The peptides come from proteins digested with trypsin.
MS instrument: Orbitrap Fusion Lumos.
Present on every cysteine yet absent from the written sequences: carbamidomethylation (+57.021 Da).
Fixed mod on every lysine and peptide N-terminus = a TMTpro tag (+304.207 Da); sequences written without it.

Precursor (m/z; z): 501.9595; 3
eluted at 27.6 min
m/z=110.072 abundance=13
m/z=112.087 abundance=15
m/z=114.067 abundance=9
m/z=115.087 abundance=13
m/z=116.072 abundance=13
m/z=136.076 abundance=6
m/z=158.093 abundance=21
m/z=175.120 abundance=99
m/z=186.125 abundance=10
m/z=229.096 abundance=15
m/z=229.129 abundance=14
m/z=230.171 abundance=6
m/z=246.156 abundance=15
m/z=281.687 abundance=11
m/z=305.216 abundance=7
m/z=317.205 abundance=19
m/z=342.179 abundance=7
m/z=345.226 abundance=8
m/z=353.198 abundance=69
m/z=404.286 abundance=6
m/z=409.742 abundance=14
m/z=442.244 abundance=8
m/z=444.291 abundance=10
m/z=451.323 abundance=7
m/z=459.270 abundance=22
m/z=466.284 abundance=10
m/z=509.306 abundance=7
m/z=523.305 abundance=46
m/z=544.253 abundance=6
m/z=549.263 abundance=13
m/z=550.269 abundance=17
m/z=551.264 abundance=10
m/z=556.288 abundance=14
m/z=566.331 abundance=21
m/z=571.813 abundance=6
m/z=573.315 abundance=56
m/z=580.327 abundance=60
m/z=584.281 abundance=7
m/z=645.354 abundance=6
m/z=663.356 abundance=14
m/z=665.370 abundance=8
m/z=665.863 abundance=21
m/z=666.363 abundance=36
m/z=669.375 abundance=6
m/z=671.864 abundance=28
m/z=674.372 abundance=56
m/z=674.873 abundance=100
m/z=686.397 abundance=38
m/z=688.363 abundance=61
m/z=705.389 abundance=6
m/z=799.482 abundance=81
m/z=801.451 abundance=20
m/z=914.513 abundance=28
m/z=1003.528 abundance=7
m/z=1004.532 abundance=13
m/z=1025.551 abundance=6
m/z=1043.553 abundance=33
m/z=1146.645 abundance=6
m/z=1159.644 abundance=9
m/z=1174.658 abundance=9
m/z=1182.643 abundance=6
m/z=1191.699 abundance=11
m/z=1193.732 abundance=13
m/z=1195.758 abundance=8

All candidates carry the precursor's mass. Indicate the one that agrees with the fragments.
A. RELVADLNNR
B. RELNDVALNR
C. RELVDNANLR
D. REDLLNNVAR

D
Count the b and y ions that match: 4 for A, 4 for B, 5 for C and 16 for D.

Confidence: 99%
Annotated peaks: Imm-R-NH3 = 112.09, y1-NH3 = 158.09, y1 = 175.12, internal NN = 229.10, y2-NH3 = 229.13, y2 = 246.16, whole tag = 305.22, internal LNN = 342.18, y3 = 345.23, b3^2 = 353.20, b4^2 = 409.74, y4-NH3 = 442.24, y4 = 459.27, b5^2 = 466.28, b6^2 = 523.31, y5-NH3 = 556.29, b7-NH3^2 = 571.81, y5 = 573.32, b7^2 = 580.33, y6-NH3 = 669.38, y6 = 686.40, b3-NH3 = 688.36, b3 = 705.39, y7 = 799.48, b4-NH3 = 801.45, y8 = 914.51, y9-H2O = 1025.55, y9 = 1043.55, b7 = 1159.64